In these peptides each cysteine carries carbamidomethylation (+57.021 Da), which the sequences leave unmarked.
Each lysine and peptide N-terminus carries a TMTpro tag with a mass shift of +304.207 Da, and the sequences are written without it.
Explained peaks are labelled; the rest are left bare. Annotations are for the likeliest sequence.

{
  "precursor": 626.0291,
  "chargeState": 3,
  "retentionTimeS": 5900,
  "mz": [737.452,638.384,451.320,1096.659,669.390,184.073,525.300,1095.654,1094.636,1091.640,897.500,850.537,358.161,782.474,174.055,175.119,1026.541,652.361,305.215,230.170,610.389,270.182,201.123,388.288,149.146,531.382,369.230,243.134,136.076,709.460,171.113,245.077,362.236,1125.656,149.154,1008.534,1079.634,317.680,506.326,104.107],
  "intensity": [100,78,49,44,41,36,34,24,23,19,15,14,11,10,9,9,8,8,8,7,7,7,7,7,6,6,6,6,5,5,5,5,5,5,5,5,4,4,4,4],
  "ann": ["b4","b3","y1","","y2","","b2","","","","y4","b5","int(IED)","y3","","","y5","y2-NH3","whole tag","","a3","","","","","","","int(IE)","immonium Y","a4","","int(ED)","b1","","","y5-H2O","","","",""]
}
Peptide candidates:
1. GYIVIEDLW(diox)K, 0.90
Modified residues: dioxidation on W9
Formula: C76[13C]14H140N14[15N]4O24
Mass error: +0.8 ppm
Cleavages seen: 9 of 9
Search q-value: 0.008
Protein match: MICOS complex subunit Mic26 (Apoo, Q9DCZ4)
Taxon: Mus musculus
Order taken from the database: none

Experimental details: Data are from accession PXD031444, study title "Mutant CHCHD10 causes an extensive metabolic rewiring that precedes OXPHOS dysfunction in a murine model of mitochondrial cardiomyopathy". The sample derives from Mus musculus. Experimental condition: material: heart. The proteins were cleaved with trypsin. Acquisition details: instrument Orbitrap Fusion Lumos, fragmentation HCD.